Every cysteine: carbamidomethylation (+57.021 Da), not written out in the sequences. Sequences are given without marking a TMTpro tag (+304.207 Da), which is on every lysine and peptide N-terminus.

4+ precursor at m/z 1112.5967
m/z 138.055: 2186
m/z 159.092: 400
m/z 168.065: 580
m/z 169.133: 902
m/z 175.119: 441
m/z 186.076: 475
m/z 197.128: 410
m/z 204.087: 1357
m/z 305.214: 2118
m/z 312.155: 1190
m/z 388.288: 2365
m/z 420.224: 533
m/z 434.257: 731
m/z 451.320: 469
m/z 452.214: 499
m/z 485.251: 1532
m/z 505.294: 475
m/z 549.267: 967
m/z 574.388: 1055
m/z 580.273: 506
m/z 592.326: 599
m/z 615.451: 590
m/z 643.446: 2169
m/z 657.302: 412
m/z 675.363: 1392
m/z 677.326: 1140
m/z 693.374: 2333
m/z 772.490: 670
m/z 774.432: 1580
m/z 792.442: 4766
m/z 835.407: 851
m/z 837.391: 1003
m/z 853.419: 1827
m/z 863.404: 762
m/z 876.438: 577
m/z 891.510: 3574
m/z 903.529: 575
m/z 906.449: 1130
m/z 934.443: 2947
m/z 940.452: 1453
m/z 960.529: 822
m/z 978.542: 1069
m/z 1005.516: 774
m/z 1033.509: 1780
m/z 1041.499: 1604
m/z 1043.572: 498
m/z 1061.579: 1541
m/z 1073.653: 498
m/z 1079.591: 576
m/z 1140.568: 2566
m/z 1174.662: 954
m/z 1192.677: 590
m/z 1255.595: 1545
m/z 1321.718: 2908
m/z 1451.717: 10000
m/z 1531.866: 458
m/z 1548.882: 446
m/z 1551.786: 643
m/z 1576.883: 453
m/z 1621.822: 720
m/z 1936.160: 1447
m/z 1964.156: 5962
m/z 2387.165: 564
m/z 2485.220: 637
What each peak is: 175.119 y(1); 485.251 y(3); 657.302 y(5); 853.419 y(7); 940.452 y(8); 1041.499 y(9); 1140.568 y(10); 1255.595 y(11); 1451.717 y(13); 1621.822 y(15); 2387.165 y(21); 434.257 b(1); 505.294 b(2); 592.326 b(3); 693.374 b(4); 792.442 b(5); 891.510 b(6); 978.542 b(7); 1079.591 b(8); 1192.677 b(9); 1321.718 b(10); 1531.866 b(12); 1964.156 b(13); 835.407 y(7)-H2O; 675.363 b(4)-H2O; 774.432 b(5)-H2O; 960.529 b(7)-H2O; 1061.579 b(8)-H2O; 1174.662 b(9)-H2O; 1936.160 a(13); 169.133 int VP-CO; 197.128 int VP; 312.155 int PVD; 420.224 int PPPQ; 452.214 int PPQE; 549.267 int PPPQE; 580.273 int PPQEQ; 643.446 int PLK; 677.326 int PPPQEQ; 772.490 int EPLK; 159.092 imm(W); 305.214 intact tag
Potential peptides:
#1 EASTVVSTLEPLKPPPQEQWAVPVDVTSPVGDFYR	0.99
Calculated monoisotopic mass: 4446.3608 Da | Intensity explained: 75% | Backbone bonds with an ion: 23 of 34 | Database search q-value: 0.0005 | Neutral mass: 4446.358 Da | Residues whose order the peaks leave open: P11-L12, P15-W20, A21-V22, P23-V24, P29-V30, G31-D32, F33-Y34

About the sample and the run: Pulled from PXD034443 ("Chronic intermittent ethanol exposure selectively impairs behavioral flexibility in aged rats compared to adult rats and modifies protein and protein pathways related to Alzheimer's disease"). The sample derives from Rattus norvegicus. Sample details: material: hippocampus; time: aged (70 weeks old at start); tmt mix: ethanol gavage and water gavage rats; fraction: 2. Proteins were subjected to digestion with trypsin. For these measurements the instrument was Q Exactive HF.